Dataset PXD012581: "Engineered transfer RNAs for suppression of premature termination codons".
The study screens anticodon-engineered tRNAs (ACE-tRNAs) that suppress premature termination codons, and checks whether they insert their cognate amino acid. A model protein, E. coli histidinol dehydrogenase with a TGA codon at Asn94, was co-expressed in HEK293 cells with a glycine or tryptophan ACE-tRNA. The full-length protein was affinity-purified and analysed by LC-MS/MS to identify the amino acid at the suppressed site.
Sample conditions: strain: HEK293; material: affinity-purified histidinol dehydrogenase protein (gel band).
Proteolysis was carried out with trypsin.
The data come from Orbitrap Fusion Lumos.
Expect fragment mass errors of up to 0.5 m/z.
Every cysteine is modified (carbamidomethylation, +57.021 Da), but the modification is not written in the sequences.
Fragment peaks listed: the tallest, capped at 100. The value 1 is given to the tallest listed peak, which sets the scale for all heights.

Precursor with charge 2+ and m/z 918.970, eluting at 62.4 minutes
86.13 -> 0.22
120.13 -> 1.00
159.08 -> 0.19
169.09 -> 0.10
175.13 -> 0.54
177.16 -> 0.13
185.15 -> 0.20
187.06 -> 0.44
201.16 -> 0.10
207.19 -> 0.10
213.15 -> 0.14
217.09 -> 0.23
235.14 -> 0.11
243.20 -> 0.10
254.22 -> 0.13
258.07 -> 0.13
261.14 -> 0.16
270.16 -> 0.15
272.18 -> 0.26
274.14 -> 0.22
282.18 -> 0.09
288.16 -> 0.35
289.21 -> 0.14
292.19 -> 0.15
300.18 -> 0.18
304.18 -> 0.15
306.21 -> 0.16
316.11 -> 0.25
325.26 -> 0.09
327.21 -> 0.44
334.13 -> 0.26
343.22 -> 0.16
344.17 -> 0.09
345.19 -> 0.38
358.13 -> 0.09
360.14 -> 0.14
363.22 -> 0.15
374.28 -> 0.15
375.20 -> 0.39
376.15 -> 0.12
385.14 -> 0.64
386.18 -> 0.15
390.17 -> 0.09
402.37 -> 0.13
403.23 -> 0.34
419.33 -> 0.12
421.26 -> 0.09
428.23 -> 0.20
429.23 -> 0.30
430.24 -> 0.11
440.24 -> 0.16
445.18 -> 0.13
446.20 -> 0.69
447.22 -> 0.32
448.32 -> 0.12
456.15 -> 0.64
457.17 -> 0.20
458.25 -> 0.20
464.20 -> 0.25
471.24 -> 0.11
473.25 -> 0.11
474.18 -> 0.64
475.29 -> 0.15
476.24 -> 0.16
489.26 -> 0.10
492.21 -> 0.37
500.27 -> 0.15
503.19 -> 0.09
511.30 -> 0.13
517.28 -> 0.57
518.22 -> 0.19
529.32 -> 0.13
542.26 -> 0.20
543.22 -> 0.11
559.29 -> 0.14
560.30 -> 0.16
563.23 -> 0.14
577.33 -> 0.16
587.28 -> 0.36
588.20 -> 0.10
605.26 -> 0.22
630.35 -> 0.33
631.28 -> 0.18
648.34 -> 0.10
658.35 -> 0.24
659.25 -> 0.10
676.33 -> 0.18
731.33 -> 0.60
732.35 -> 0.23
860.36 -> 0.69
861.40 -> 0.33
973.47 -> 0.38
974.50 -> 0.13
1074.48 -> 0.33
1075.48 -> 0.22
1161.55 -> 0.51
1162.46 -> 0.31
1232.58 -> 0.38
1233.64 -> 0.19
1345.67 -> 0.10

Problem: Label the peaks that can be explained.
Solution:
m/z 175.13: y1
m/z 304.18: y2
m/z 375.20: y3
m/z 446.20: y4
m/z 517.28: y5
m/z 630.35: y6
m/z 731.33: y7
m/z 860.36: y8
m/z 973.47: y9
m/z 1074.48: y10
m/z 1161.55: y11
m/z 1232.58: y12
m/z 1345.67: y13
m/z 187.06: b2
m/z 334.13: b3
m/z 421.26: b4
m/z 492.21: b5
m/z 605.26: b6
m/z 676.33: b7
m/z 358.13: y3-17
m/z 428.23: y4-18
m/z 429.23: y4-17
m/z 169.09: b2-18
m/z 316.11: b3-18
m/z 403.23: b4-18
m/z 474.18: b5-18
m/z 587.28: b6-18
m/z 658.35: b7-18
m/z 159.08: a2
m/z 306.21: a3
m/z 464.20: a5
m/z 577.33: a6
m/z 648.34: a7
m/z 86.13: immonium L/I
m/z 120.13: immonium F
m/z 376.15: y3 13C
m/z 430.24: y4-17 13C
m/z 475.29: b5-18 13C
m/z 518.22: y5 13C
m/z 588.20: b6-18 13C
m/z 631.28: y6 13C
m/z 659.25: b7-18 13C
m/z 732.35: y7 13C
m/z 861.40: y8 13C
m/z 974.50: y9 13C
m/z 1075.48: y10 13C
m/z 1162.46: y11 13C
m/z 1233.64: y12 13C

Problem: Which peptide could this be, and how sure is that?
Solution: EGFSALASTIETLAAAER
Confidence: very strong, 99%
Alternatives: none